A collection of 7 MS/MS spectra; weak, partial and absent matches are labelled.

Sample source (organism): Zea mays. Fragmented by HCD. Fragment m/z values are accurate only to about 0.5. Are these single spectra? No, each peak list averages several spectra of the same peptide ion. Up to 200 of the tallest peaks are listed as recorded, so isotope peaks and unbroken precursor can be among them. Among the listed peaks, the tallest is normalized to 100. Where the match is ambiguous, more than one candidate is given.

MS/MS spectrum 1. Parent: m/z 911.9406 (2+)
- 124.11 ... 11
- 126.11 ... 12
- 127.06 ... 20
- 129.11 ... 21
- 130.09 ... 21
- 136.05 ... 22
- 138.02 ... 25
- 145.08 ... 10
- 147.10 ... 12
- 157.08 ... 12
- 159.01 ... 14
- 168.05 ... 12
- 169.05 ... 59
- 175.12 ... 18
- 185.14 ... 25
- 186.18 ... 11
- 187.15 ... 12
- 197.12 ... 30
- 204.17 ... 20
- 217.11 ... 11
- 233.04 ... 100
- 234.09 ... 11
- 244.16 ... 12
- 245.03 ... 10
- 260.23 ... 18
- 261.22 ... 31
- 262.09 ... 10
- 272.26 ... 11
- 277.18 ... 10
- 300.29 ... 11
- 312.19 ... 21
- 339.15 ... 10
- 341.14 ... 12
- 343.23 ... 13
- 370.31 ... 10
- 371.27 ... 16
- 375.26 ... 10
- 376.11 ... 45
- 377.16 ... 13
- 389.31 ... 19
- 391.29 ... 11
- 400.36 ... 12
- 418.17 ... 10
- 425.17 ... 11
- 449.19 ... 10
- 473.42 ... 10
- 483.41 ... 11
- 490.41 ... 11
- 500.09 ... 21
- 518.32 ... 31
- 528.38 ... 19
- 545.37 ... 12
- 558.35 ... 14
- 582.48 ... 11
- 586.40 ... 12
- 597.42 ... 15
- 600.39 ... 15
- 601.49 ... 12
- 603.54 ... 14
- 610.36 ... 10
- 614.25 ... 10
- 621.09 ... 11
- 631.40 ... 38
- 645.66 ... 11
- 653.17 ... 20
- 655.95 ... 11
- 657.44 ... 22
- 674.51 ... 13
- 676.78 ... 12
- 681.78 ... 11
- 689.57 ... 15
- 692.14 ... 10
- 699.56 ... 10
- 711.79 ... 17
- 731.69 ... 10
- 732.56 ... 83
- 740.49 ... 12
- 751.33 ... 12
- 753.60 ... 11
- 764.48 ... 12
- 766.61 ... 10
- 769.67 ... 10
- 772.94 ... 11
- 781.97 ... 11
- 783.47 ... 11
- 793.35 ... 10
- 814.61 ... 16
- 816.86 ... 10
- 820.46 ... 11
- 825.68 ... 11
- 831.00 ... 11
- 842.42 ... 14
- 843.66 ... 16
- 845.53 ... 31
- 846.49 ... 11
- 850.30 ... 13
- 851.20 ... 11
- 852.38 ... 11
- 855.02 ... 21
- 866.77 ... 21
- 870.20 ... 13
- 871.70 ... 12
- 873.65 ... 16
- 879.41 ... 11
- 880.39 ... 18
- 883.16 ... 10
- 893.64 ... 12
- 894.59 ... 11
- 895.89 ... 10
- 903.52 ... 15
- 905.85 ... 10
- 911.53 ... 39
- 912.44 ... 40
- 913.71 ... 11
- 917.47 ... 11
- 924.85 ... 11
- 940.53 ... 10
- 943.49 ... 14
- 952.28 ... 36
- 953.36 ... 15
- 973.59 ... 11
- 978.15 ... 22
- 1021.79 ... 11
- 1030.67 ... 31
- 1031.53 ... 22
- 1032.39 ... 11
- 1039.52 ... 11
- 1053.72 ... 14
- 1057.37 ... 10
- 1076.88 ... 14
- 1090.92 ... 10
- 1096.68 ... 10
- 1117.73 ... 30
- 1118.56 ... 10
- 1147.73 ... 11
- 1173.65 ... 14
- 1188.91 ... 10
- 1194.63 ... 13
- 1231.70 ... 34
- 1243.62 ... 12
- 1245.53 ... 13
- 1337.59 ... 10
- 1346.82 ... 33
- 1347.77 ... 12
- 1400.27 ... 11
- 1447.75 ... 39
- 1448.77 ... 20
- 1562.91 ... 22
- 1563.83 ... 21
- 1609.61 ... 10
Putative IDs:
* M[Oxidation]LDTDNSGQITLEELK: 99%
Fragment assignments: y1 = 147.10 | a2 = 233.04 | y2 = 260.23 | b2 = 261.22 | b3 = 376.11 | b3 iso1 = 377.16 | y3 = 389.31 | a4 = 449.19 | y4 = 518.32 | y5 = 631.40 | y6 = 732.56 | b7 = 793.35 | y7 = 845.53 | y7 iso1 = 846.49 | b8 = 850.30 | y8 = 973.59 | y9 = 1030.67 | y9 iso1 = 1031.53 | y10 = 1117.73 | y10 iso1 = 1118.56 | y11 = 1231.70 | y12 = 1346.82 | y12 iso1 = 1347.77 | y13 = 1447.75 | y13 iso1 = 1448.77 | y14 = 1562.91

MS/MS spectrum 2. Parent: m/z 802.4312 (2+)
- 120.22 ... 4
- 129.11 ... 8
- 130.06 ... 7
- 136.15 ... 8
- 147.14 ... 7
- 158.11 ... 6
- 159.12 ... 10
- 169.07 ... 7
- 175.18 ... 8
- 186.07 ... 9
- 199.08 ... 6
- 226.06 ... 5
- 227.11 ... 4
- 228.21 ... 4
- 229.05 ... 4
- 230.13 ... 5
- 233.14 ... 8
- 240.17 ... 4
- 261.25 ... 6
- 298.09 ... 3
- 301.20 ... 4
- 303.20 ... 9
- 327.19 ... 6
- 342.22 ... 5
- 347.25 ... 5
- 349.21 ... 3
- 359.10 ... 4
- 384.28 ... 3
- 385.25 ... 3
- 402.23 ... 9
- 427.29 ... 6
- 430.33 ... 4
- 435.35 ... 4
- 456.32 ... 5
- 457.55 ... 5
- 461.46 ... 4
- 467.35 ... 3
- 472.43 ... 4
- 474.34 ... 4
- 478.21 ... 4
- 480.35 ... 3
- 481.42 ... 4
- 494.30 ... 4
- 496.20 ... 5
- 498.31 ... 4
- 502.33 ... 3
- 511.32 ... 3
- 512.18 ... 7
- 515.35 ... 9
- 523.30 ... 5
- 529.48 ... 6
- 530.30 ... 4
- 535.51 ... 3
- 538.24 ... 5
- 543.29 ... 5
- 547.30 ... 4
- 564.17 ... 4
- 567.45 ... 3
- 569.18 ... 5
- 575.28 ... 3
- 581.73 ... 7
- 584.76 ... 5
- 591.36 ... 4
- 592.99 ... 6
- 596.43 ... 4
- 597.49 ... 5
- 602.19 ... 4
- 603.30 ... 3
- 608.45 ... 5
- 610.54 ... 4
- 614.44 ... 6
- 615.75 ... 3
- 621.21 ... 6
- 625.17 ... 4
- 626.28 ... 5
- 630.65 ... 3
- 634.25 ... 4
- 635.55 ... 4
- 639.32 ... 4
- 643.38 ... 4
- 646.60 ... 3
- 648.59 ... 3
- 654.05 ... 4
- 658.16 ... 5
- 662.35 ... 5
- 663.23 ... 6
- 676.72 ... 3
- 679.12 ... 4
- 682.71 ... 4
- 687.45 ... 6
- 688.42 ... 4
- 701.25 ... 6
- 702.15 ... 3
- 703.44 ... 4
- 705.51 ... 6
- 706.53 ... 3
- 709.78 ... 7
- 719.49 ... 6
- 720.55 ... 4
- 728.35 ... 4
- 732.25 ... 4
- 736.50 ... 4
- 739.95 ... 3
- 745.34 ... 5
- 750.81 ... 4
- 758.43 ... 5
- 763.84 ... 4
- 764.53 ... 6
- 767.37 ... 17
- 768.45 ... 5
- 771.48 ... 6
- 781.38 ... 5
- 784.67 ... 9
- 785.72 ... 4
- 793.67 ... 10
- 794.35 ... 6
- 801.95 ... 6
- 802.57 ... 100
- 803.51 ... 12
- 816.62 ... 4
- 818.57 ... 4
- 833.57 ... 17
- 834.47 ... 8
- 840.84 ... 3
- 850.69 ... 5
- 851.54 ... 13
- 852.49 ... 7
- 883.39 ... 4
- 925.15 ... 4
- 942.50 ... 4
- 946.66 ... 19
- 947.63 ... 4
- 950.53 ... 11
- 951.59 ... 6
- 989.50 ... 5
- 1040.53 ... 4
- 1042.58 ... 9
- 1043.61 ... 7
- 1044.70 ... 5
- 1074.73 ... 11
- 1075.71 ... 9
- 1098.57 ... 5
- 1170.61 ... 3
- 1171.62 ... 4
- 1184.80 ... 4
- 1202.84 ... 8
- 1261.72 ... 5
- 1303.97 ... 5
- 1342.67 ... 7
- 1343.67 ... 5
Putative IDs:
* NADTQQLNGFIVRK: 99%
Fragment assignments: imm F = 120.22 | y1-H2O = 129.11 | y1 = 147.14 | a2 = 158.11 | b2-NH3 = 169.07 | b2 = 186.07 | b3 = 301.20 | y2 = 303.20 | b4 or y3 = 402.23 | a5 = 502.33 | b5-H2O = 512.18 | y4 = 515.35 | b6 = 658.16 | y5 = 662.35 | y6 = 719.49 | b7 = 771.48 | precursor-H2O 2+ = 793.67 | y7 = 833.57 | y7 iso1 = 834.47 | b9 = 942.50 | y8 = 946.66 | y8 iso1 = 947.63 | y9 = 1074.73 | y9 iso1 = 1075.71 | y10 = 1202.84 | y11 = 1303.97

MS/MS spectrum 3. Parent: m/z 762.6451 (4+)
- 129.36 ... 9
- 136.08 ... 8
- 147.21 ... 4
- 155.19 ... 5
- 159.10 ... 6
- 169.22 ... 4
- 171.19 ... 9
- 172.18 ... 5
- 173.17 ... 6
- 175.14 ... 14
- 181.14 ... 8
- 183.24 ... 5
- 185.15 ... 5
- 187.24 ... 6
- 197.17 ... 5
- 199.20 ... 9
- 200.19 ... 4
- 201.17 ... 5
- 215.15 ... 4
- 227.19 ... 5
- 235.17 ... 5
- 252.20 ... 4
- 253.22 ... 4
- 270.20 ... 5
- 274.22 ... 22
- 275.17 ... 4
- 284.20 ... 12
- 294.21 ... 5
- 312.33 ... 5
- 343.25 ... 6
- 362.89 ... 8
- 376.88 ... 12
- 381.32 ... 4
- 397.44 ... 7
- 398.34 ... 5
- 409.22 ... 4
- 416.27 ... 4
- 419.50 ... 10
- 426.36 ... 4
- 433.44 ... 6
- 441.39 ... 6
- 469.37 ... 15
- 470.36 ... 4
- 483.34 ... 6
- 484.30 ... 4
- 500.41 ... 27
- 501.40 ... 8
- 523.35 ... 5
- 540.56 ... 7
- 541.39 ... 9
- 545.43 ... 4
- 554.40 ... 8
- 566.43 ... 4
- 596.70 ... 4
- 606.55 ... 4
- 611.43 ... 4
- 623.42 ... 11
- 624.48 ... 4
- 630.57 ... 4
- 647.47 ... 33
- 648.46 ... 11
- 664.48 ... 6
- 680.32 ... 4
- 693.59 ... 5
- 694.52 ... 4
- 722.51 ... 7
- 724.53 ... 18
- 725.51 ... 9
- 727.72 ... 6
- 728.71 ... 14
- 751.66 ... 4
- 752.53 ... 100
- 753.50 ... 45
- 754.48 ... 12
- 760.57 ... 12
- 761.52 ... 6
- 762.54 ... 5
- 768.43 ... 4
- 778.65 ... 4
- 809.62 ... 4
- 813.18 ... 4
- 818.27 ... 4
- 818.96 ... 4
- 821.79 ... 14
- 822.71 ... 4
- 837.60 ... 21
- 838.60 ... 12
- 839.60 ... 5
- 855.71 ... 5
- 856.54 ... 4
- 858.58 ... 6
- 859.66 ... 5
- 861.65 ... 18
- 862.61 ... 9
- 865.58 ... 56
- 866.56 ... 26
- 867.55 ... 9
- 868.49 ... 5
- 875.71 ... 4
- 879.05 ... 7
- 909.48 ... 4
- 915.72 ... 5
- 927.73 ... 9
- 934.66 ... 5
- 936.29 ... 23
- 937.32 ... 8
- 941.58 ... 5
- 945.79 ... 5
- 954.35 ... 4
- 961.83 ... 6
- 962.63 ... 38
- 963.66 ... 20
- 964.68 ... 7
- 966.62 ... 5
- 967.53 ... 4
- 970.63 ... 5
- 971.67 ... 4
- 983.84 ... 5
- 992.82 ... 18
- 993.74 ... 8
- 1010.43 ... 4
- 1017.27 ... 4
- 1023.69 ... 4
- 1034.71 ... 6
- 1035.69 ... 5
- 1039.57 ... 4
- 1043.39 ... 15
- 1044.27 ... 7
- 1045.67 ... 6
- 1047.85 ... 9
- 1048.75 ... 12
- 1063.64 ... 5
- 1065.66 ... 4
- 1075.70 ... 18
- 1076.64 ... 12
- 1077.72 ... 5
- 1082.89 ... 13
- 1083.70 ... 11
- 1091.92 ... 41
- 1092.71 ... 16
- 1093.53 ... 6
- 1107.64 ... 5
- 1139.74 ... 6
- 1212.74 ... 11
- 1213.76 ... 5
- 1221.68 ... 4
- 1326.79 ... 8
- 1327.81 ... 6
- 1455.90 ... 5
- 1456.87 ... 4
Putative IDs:
* LRQAPGELPTLNDWEN[Deamidated]HLTTIFPEVR: 75%
* LRQAPGELPTLN[Deamidated]DWENHLTTIFPEVR: 25%
Fragment assignments for the first candidate: imm W = 159.10 | y1 = 175.14 | b2 = 270.20 | y2 = 274.22 | b7 2+ = 376.88 | b4 = 469.37 | b4 iso1 = 470.36 | y4-NH3 = 483.34 | y4 = 500.41 | y4 iso1 = 501.40 | b5 = 566.43 | b6 = 623.42 | b6 iso1 = 624.48 | y5 = 647.47 | y5 iso1 = 648.46 | a7 = 724.53 | b7 = 752.53 | b7 iso1 = 753.50 | y6 = 760.57 | y6 iso1 = 761.52 | a8 = 837.60 | y7 = 861.65 | y7 iso1 = 862.61 | b8 = 865.58 | b8 iso1 = 866.56 | y15-H2O 2+ = 927.73 | y8 or b9 = 962.63 | y17 2+ or b18 2+ = 1043.39 | b10-H2O = 1045.67 | b10 = 1063.64 | y9 = 1075.70 | y9 iso1 = 1076.64 | y18 2+ = 1091.92 | y10 = 1212.74 | y10 iso1 = 1213.76

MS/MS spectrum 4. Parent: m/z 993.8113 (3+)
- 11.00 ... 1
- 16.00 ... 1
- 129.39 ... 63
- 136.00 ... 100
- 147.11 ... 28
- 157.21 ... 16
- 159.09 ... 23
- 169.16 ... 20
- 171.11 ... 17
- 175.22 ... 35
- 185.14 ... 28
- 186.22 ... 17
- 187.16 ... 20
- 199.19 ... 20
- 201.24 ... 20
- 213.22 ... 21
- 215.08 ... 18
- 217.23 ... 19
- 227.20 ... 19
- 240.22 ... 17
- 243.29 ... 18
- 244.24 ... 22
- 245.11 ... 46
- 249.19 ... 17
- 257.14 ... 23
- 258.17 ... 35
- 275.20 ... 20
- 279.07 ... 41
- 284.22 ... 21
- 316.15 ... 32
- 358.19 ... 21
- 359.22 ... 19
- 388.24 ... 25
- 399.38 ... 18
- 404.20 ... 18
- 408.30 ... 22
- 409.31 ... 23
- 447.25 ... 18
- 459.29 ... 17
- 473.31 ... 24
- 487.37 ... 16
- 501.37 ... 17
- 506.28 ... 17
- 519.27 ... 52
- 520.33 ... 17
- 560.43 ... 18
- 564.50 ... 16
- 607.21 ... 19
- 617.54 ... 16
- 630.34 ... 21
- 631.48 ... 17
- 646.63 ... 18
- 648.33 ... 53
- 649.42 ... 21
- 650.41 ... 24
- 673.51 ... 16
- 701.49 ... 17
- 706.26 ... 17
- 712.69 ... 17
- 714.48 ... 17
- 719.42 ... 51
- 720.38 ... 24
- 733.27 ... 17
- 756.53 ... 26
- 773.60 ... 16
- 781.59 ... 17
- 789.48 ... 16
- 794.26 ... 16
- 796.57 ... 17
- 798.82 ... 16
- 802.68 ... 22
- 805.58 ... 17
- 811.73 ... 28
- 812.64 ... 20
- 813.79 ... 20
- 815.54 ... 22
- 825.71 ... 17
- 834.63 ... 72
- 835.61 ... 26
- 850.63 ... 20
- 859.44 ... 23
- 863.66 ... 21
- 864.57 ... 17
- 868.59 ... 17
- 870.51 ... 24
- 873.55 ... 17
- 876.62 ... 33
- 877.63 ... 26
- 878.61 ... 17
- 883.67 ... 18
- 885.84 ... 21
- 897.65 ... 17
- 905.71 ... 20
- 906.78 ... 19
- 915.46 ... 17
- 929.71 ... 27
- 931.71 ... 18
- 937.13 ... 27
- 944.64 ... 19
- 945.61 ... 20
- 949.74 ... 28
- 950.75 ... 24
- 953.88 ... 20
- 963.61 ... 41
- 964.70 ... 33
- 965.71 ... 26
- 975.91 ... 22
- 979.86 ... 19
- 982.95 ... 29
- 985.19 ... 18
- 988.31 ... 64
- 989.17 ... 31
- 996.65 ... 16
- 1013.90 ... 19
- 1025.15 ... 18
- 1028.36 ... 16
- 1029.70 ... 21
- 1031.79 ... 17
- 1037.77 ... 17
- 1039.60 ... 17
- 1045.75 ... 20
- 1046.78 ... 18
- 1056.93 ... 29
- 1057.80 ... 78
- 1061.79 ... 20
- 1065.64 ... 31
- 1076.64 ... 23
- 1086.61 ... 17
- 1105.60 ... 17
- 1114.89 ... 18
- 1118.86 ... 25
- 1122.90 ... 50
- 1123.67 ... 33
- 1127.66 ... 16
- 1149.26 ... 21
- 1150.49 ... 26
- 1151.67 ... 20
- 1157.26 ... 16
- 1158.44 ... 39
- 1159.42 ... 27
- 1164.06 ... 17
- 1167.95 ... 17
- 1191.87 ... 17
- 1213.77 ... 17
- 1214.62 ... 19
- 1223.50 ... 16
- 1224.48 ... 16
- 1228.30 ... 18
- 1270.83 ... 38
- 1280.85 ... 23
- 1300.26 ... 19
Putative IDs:
* QEYDEAMSQYIHTIGHLEPSYVIQK: 99%
Fragment assignments: imm Y = 136.00 | y1 = 147.11 | b2-H2O = 240.22 | b2 = 258.17 | y2 = 275.20 | y3 = 388.24 | y4 = 487.37 | b4-NH3 = 519.27 | b4-NH3 iso1 = 520.33 | b5-NH3 = 648.33 | b5-NH3 iso1 = 649.42 | y5 = 650.41 | y14 2+ = 811.73 | y7 = 834.63 | y7 iso1 = 835.61 | y16 2+ = 949.74 | y8 = 963.61 | y17 2+ = 1013.90 | y9 = 1076.64 | y19 2+ = 1122.90 | y20 2+ = 1158.44 | y10 = 1213.77 | y11 = 1270.83

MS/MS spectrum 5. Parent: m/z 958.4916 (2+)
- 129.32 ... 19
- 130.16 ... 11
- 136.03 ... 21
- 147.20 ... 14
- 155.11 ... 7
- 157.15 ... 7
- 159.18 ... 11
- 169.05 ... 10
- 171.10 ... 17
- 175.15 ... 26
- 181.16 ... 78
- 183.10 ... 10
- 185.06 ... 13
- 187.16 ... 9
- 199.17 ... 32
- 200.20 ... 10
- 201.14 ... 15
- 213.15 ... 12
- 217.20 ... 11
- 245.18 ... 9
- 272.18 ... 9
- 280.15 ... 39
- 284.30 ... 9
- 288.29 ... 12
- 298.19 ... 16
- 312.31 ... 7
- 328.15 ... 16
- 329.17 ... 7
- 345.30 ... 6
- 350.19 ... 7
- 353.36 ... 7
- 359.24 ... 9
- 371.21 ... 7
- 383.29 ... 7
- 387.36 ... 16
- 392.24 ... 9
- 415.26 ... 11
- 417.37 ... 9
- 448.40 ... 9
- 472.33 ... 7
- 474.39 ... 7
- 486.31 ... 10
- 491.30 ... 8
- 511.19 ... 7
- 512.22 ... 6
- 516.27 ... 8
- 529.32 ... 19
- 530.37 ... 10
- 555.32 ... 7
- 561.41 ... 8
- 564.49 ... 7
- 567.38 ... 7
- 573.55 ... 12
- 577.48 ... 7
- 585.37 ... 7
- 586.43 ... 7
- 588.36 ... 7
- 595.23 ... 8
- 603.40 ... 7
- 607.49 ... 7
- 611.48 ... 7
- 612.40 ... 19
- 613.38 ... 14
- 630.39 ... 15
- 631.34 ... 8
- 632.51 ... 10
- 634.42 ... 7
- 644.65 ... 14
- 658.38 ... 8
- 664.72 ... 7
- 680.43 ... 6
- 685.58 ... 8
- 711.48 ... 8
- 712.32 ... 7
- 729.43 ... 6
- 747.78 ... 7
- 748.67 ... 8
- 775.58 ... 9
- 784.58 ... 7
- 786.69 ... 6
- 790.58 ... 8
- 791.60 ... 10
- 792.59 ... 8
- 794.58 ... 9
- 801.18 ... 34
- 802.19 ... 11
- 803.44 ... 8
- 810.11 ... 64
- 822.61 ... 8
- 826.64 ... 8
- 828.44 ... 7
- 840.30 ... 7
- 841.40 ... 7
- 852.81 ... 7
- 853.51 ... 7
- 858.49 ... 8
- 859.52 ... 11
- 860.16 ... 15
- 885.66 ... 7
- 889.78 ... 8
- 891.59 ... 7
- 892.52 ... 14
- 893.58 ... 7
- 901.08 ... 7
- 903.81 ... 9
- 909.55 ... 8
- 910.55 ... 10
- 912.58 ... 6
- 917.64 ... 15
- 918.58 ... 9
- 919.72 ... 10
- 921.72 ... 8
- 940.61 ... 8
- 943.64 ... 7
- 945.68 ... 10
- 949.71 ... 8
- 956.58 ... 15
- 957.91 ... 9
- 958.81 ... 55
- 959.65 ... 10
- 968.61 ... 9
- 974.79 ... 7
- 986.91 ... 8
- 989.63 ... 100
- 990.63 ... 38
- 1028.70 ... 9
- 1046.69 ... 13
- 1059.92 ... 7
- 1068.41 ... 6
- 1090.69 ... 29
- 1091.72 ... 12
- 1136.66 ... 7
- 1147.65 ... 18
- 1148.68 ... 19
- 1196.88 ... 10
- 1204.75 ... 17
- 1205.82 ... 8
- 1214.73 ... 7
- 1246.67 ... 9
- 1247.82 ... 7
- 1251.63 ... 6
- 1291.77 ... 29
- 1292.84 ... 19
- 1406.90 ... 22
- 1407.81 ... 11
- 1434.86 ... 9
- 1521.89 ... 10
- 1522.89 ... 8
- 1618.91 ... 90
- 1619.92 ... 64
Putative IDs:
* PTVPDDSNTPTFASVVLR: 99%
Fragment assignments: y1-H2O = 157.15 | a2 = 171.10 | y1 = 175.15 | b2-H2O = 181.16 | b2 = 199.17 | b3-H2O = 280.15 | y2 = 288.29 | b3 = 298.19 | y3 = 387.36 | y4 = 486.31 | y5 = 573.55 | y7 = 791.60 | y15-H2O 2+ = 801.18 | y15 2+ = 810.11 | y16 2+ = 859.52 | y8 = 892.52 | y8 iso1 = 893.58 | b9-H2O = 909.55 | precursor-H2O 2+ = 949.71 | y9 = 989.63 | y9 iso1 = 990.63 | y10 = 1090.69 | y10 iso1 = 1091.72 | y11 = 1204.75 | y11 iso1 = 1205.82 | y12 = 1291.77 | y12 iso1 = 1292.84 | y13 = 1406.90 | y13 iso1 = 1407.81 | y14 = 1521.89 | y14 iso1 = 1522.89 | y15 = 1618.91 | y15 iso1 = 1619.92

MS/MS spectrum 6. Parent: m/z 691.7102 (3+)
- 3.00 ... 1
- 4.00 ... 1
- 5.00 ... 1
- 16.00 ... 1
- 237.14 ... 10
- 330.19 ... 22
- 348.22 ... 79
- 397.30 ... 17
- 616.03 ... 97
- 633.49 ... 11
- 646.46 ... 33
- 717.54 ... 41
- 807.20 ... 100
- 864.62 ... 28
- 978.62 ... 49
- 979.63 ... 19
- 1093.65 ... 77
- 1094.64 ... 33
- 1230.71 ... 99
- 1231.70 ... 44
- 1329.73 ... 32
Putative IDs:
* M[Oxidation]SILGLLVHDNFATSIAVR: 99%
Fragment assignments: b3-H2O = 330.19 | b3 = 348.22 | y11 2+ = 616.03 | y6 = 646.46 | y7 = 717.54 | y15 2+ = 807.20 | y8 = 864.62 | y9 = 978.62 | y9 iso1 = 979.63 | y10 = 1093.65 | y10 iso1 = 1094.64 | y11 = 1230.71 | y11 iso1 = 1231.70 | y12 = 1329.73

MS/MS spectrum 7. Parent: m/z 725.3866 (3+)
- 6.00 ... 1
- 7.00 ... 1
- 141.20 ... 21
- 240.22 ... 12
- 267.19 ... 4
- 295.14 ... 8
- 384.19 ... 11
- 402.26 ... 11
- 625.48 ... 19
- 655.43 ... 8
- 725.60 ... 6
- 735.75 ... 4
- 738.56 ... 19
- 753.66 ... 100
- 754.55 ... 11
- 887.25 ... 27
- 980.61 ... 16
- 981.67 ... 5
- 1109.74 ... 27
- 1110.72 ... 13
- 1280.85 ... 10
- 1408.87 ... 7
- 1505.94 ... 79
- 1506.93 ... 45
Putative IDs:
* N[Deamidated]GSAAPAVPEGIEELLISHLR: 90%
Fragment assignments: b5-H2O = 384.19 | b5 = 402.26 | y5 = 625.48 | y6 = 738.56 | y13 2+ = 753.66 | y16 2+ = 887.25 | y8 = 980.61 | y8 iso1 = 981.67 | y9 = 1109.74 | y9 iso1 = 1110.72 | y12 = 1408.87 | y13 = 1505.94 | y13 iso1 = 1506.93